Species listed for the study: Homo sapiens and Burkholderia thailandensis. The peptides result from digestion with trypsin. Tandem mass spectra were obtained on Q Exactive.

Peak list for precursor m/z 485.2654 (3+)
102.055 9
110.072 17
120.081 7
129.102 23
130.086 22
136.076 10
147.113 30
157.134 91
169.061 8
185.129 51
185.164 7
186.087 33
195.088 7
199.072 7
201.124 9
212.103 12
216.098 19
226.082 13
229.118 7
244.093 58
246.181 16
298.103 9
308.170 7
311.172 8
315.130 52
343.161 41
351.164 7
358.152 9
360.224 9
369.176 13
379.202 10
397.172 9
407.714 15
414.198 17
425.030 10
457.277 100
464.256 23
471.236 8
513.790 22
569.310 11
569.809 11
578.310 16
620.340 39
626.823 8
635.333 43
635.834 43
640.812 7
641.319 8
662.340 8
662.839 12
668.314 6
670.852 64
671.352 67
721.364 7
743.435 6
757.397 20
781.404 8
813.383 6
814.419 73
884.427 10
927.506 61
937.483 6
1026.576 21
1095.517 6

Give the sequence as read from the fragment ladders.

Charge 3+ and m/z 485.2654 put the neutral mass of the precursor at 1452.774 Da.

The y ions, taken from the C-terminus, build up from water plus a proton (19.018):
y1 147.113: +128.095 = K
y2 246.181: +99.068 = V
y3 360.224: +114.043 = N
y4 457.277: +97.053 = P
y5 620.340: +163.063 = Y
y6 757.397: +137.057 = H
y7 814.419: +57.022 = G
y8 927.506: +113.087 = L/I
y9 1026.576: +99.070 = V
The gap from the last y ion to the whole peptide (MH+) is 427.21, which corresponds to an unread stretch

Putting the steps together: [427.21 Da]VLGHYPNVK. This is not a full sequence. Leu and Ile weigh the same, so both are written L.

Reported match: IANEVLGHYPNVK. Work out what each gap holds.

427.21 Da is IANE, whose residues add up to 427.207.
Total: 1452.773 Da calculated, 1452.774 Da from the precursor.

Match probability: 99%
Fragment ions: 102.055 = imm E | 110.072 = imm H | 129.102 = y1-H2O | 130.086 = y1-NH3 | 136.076 = imm Y | 147.113 = y1 | 157.134 = a2 | 185.129 = b2 | 186.087 = int(AN) | 195.088 = int(GH) | 201.124 = int(EV-CO) | 212.103 = int(PN) | 216.098 = int(NE-CO) | 226.082 = int(NE-H2O) | 229.118 = int(EV) | 244.093 = int(NE) | 246.181 = y2 | 308.170 = int(LGH) | 311.172 = int(PNV) | 315.130 = int(ANE) | 343.161 = int(NEV) | 358.152 = int(GHY) | 360.224 = y3 | 379.202 = y6++ | 407.714 = y7++ | 414.198 = int(ANEV) | 457.277 = y4 | 464.256 = y8++ | 471.236 = int(LGHY) | 513.790 = y9++ | 569.310 = y10-H2O++ | 569.809 = y10-H2O++ isotope | 578.310 = y10++ | 620.340 = y5 | 626.823 = y11-NH3++ | 635.333 = y11++ | 635.834 = y11++ isotope | 662.340 = y12-NH3++ | 662.839 = y12-NH3++ isotope | 670.852 = y12++ | 671.352 = y12++ isotope | 757.397 = y6 | 814.419 = y7 | 927.506 = y8 | 1026.576 = y9